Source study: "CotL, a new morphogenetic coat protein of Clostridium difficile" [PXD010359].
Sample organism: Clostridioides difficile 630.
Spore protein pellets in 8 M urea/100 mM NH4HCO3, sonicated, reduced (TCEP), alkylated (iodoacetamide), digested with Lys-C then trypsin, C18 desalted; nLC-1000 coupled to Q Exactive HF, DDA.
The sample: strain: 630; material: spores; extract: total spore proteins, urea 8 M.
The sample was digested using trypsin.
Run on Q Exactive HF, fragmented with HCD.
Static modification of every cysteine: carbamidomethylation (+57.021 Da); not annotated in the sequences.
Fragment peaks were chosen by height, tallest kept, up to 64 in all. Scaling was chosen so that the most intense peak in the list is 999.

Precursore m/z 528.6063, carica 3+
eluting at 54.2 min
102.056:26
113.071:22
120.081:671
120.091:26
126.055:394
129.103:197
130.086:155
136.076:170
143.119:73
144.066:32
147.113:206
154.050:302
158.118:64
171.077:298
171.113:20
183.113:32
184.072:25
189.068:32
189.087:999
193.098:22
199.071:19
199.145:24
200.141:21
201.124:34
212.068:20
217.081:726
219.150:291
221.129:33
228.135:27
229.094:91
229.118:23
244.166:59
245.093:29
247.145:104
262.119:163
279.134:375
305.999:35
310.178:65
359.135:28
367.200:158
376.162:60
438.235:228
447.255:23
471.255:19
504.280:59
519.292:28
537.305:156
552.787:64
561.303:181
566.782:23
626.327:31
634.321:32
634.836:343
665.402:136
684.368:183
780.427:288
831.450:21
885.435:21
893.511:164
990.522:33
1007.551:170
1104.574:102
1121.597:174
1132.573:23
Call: SEVFNNLDKVAGYK
Reliability: 99%
PTMs: none; Molecular formula: C71H110N18O23; Share of listed intensity explained: 77%; Backbone bonds with an ion: 12 of 13; Taxon: Clostridioides difficile; Precursor neutral mass: 1582.797 Da; Order not fixed by the main ion series: S1-E2
Fragment assignments: y1+ +K = 147.113; y2+ +Y = 310.178; y3+ +G = 367.200; y4+ +A = 438.235; y5+ +V = 537.305; y6+ +K = 665.402; y7+ +D = 780.427; y8+ +L = 893.511; y8++ = 447.255; y9+ +N = 1007.551; y9++ = 504.280; y10+ +N = 1121.597; y10++ = 561.303; y11++ +F = 634.836; y12++ +V = 684.368; b2+ +SE = 217.081; y1-H2O+ = 129.103; y1-NH3+ = 130.086; y9-NH3+ = 990.522; y10-NH3+ = 1104.574; y10-NH3++ = 552.787; y11-NH3++ = 626.327; b2-H2O+ = 199.071; a2+ = 189.087; internal-VA-CO = 143.119; internal-VA = 171.113; internal-NL-CO = 200.141; internal-EV-CO = 201.124; internal-VF-CO = 219.150; internal-NL = 228.135; internal-NN = 229.094; internal-EV = 229.118; internal-VF = 247.145; internal-FN = 262.119; internal-FNN = 376.162; internal-NLDK = 471.255; immonium E = 102.056; immonium F = 120.081; immonium Y = 136.076